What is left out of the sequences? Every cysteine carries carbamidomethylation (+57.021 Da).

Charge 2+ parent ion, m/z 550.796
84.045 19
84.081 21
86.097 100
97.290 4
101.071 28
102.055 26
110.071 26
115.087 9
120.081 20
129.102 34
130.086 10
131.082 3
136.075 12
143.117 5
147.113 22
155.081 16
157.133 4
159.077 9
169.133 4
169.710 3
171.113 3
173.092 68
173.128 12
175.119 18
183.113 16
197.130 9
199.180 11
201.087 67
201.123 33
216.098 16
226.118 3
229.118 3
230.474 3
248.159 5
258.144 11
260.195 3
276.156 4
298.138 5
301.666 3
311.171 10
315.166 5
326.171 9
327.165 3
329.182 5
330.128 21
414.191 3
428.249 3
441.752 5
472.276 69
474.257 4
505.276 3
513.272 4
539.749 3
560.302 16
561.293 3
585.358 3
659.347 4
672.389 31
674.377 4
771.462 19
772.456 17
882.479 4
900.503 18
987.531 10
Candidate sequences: {"AEEVSLPVEK": "99%"}
Mods: none
Intensity explained: 67%
Backbone bonds with an ion: 7 of 9
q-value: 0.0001
Organism: Toxoplasma gondii
Precursor neutral mass: 1099.577 Da
Stretches of unproven order: A1-E2, P7-V8
Ion assignments: 84.045 = E-H2O immonium; 84.081 = K-NH3 immonium; 86.097 = L/I immonium; 102.055 = E immonium; 129.102 = y1-H2O; 130.086 = y1-NH3; 147.113 = y1; 169.133 = PV-CO internal; 173.092 = a2; 173.128 = SL-CO internal; 183.113 = SL-H2O internal; 197.130 = PV internal; 201.087 = b2; 201.123 = SL internal; 229.118 = EV internal; 258.144 = y2-H2O; 276.156 = y2; 326.171 = PVE internal; 330.128 = b3; 441.752 = y8-H2O++; 472.276 = y4; 585.358 = y5; 672.389 = y6; 771.462 = y7; 900.503 = y8

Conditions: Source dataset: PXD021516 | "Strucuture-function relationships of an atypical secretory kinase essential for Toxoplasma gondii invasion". Biological source: Toxoplasma gondii GT1. Toxoplasma gondii tachyzoites with the rhoptry kinase RON13 knocked down were compared with parental parasites. RON4 was immunoprecipitated and analysed by mass spectrometry to study the RON complex. The study aims to show how RON13 affects phosphorylation and invasion. Protease: trypsin. The measurements were made on Q Exactive Plus.